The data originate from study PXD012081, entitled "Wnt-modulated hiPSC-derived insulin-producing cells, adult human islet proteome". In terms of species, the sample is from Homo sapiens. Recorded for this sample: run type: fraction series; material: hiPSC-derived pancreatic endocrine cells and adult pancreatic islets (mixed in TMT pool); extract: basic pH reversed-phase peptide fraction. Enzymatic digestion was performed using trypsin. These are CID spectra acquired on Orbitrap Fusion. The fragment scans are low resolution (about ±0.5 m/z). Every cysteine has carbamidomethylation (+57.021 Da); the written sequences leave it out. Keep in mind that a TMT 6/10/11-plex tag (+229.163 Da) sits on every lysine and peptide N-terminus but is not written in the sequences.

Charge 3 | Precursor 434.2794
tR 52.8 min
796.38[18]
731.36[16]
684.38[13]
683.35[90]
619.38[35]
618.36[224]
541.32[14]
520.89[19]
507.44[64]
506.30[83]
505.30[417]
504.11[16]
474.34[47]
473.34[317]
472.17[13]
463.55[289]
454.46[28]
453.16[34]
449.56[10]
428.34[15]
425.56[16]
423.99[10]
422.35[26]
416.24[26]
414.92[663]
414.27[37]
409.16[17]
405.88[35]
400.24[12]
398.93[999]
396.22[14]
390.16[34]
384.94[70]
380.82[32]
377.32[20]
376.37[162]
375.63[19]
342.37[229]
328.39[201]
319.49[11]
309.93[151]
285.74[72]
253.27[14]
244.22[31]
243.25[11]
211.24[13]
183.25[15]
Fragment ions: 376.37 y1, 505.30 y2, 618.36 y3, 309.93 y3²⁺, 285.74 b3²⁺, 683.35 b4, 342.37 b4²⁺, 398.93 b5²⁺, 463.55 b6²⁺, 454.46 b6-H2O²⁺, 377.32 y1 isotope, 506.30 y2 isotope, 619.38 y3 isotope, 684.38 b4 isotope
Best hit: PRSLLEK
Estimated probability: 25%
Competing matches: VGSPLLEK (20%); VGSLPLEK (15%)
Neutral mass: 1299.816 Da